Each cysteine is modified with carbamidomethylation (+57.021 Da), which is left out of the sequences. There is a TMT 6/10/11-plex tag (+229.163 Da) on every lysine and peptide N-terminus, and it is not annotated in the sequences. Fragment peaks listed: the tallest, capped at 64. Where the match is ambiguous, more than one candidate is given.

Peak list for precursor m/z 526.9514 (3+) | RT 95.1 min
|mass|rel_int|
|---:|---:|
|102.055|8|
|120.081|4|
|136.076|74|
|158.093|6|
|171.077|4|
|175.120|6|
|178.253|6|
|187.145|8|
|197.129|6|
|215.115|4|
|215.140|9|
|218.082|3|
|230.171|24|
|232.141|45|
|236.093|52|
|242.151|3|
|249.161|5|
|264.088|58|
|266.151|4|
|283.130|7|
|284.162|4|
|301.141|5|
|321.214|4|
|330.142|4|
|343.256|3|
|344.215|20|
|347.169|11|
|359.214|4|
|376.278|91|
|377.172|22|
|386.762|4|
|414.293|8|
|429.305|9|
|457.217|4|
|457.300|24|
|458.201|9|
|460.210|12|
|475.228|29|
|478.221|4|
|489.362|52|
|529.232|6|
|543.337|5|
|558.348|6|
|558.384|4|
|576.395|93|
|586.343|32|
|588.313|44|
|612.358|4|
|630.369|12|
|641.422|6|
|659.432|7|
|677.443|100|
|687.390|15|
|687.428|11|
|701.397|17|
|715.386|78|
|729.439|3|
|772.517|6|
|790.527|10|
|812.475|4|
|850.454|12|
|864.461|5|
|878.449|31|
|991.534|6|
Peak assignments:
mz,ion
175.120,y1
232.141,y2
347.169,y3
475.228,y4
588.313,y5
701.397,y6
864.461,y7
344.215,b1
457.300,b2
586.343,b3
715.386,b4
878.449,b5
991.534,b6
158.093,y1-NH3
215.115,y2-NH3
330.142,y3-NH3
457.217,y4-H2O
458.201,y4-NH3
429.305,a2
558.348,a3
687.390,a4
850.454,a5
102.055,imm. E
136.076,imm. Y
230.171,whole tag
Peptide candidates:
- NIEEYLLQDGR (very strong, 99%)
Precursor mass error: +4.5 ppm
Bonds covered: 10 of 10
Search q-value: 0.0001
Source protein: Adenosylhomocysteinase (ahcY, B8G010)
Position in protein: 329-339
Species: Desulfitobacterium hafniense
Neutral mass: 1577.832 Da

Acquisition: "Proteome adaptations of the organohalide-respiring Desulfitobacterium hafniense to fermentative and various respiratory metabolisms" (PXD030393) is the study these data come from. The specimen is from Desulfitobacterium hafniense DCB-2. Experimental condition: strain: DCB-2; material: cells; extract: OFF-Gel peptide fraction; fraction: 01. Digested with trypsin. Note that the data were acquired on Orbitrap Fusion Lumos with HCD fragmentation.